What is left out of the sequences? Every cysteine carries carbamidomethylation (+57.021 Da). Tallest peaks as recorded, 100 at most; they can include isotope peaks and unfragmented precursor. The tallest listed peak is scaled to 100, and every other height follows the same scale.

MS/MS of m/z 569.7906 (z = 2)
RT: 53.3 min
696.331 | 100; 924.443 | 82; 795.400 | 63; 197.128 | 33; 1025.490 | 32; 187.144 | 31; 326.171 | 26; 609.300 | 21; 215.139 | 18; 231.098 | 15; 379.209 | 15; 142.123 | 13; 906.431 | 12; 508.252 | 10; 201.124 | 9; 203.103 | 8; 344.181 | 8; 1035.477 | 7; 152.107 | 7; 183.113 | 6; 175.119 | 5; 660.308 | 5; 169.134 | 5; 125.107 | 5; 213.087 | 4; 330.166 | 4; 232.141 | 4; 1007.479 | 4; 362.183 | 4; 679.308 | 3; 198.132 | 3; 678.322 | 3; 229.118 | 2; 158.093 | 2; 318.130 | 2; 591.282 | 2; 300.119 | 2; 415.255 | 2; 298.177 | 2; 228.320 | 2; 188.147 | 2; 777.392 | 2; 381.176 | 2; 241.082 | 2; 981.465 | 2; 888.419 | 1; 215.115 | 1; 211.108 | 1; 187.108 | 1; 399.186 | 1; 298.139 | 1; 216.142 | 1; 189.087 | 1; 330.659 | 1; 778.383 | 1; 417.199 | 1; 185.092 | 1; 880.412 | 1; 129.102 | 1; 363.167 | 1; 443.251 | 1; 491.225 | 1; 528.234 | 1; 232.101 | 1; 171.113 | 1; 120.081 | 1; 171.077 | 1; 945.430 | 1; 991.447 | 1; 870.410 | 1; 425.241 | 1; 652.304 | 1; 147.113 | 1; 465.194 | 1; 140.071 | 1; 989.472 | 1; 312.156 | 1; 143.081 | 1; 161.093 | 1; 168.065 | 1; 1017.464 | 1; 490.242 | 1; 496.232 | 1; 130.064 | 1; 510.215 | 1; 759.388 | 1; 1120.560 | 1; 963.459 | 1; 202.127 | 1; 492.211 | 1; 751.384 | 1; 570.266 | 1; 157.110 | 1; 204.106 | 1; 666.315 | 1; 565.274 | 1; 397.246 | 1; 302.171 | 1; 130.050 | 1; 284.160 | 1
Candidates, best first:
- LTEVSTEFGR 99%
Modifications: none | Chemical formula: C49H79N13O18 | Calculated monoisotopic mass: 1137.5666 Da | Precursor mass error: +0.0 ppm | Matched intensity: 86% | Bonds covered: 9 of 9 | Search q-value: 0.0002 | Neutral mass: 1137.567 Da
Assigned peaks:
* 120.081 = F immonium
* 157.110 = y1-H2O+
* 158.093 = y1-NH3+
* 161.093 = internal ST-CO
* 171.077 = internal ST-H2O
* 175.119 = y1+
* 187.108 = internal VS
* 187.144 = a2+
* 188.147 = a2+ M+1
* 189.087 = internal ST
* 197.128 = b2-H2O+
* 198.132 = b2-H2O+ M+1
* 201.124 = internal EV-CO
* 202.127 = internal EV-CO M+1
* 203.103 = internal TE-CO
* 204.106 = internal TE-CO M+1
* 211.108 = internal EV-H2O
* 213.087 = internal TE-H2O
* 215.115 = y2-NH3+
* 215.139 = b2+
* 216.142 = b2+ M+1
* 229.118 = internal EV
* 231.098 = internal TE
* 232.101 = internal TE M+1
* 232.141 = y2+
* 300.119 = internal STE-H2O
* 312.156 = internal TEV-H2O
* 318.130 = internal STE
* 326.171 = b3-H2O+
* 330.166 = internal TEV
* 344.181 = b3+
* 362.183 = y3-NH3+
* 379.209 = y3+
* 415.255 = a4+
* 417.199 = internal TEVS
* 425.241 = b4-H2O+
* 443.251 = b4+
* 490.242 = y4-H2O+
* 491.225 = y4-NH3+
* 508.252 = y4+
* 609.300 = y5+
* 678.322 = y6-H2O+
* 679.308 = y6-NH3+
* 696.331 = y6+
* 777.392 = y7-H2O+
* 795.400 = y7+
* 906.431 = y8-H2O+
* 924.443 = y8+
* 1007.479 = y9-H2O+
* 1025.490 = y9+

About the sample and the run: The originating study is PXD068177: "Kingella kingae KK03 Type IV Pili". organism=Kingella kingae PYKK081. Sample details: strain: KK03; genotype: wild type; material: purified type IV pili; medium: chocolate agar. The peptides result from digestion with trypsin. For these measurements the instrument was Orbitrap Exploris 480.